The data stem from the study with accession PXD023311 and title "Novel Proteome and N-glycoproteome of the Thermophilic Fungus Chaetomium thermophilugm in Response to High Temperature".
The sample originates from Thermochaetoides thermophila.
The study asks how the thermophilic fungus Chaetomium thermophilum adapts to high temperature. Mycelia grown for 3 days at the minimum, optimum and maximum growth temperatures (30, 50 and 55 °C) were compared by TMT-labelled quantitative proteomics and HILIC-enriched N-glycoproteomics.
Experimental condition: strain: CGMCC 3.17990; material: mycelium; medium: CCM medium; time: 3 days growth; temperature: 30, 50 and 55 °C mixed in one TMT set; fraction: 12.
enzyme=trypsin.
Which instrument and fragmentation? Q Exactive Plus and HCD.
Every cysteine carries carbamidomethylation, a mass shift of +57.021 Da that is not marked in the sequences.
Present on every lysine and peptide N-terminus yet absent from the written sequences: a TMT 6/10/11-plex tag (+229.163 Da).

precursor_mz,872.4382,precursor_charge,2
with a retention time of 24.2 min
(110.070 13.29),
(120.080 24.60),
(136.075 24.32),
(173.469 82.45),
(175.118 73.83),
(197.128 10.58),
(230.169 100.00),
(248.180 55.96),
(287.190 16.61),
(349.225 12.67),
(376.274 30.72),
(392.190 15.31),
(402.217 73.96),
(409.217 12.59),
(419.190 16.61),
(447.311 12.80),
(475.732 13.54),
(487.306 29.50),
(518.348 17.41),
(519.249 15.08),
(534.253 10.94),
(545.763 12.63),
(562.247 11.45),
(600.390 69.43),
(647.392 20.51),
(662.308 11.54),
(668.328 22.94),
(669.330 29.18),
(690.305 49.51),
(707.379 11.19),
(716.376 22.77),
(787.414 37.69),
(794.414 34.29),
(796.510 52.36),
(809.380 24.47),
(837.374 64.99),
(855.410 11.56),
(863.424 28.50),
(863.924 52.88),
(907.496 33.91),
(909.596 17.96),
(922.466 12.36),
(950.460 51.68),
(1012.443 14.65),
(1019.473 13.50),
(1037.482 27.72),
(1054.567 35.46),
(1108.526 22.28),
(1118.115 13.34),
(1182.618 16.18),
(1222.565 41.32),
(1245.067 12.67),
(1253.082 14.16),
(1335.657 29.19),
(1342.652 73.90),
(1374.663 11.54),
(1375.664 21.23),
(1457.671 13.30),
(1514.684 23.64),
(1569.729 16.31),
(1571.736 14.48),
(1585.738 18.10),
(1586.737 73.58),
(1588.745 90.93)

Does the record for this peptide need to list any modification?
No, there is none to report.

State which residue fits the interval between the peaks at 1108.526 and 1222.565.
The step is 114.039; asparagine (N) has residue mass 114.043 and matches it.

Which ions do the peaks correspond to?
175.118 [y1 +R], 409.217 [y3 +YA], 707.379 [y6 +ANL], 794.414 [y7 +S], 907.496 [y8 +L], 1054.567 [y9 +F], 1182.618 [y10 +Q], 1342.652 [y11 +C], 1457.671 [y12 +D], 287.190 [b1 +G], 402.217 [b2 +D], 562.247 [b3 +C], 690.305 [b4 +Q], 837.374 [b5 +F], 950.460 [b6 +L], 1037.482 [b7 +S], 1108.526 [b8 +A], 1222.565 [b9 +N], 1335.657 [b10 +L], 1569.729 [b12 +YA], 392.190 [y3-NH3], 1019.473 [b7-H2O], 534.253 [a3], 662.308 [a4], 809.380 [a5], 922.466 [a6], 863.424 [precursor-H2O 2+], 863.924 [precursor-NH3 2+], 120.080 [imm(F)], 136.075 [imm(Y)], 230.169 [tag ion]

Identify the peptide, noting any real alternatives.
GDCQFLSANLYAR (0.99)

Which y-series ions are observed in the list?
y1, y3, y6, y7, y8, y9, y10, y11 and y12.

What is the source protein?
Coatomer subunit beta (CTHT_0034860, G0S6G7, Chaetomium thermophilum), residues 895 to 907.

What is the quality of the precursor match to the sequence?
The calculated value is m/z 872.4379, and the resulting error is +0.3 ppm.

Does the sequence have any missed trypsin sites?
It has none.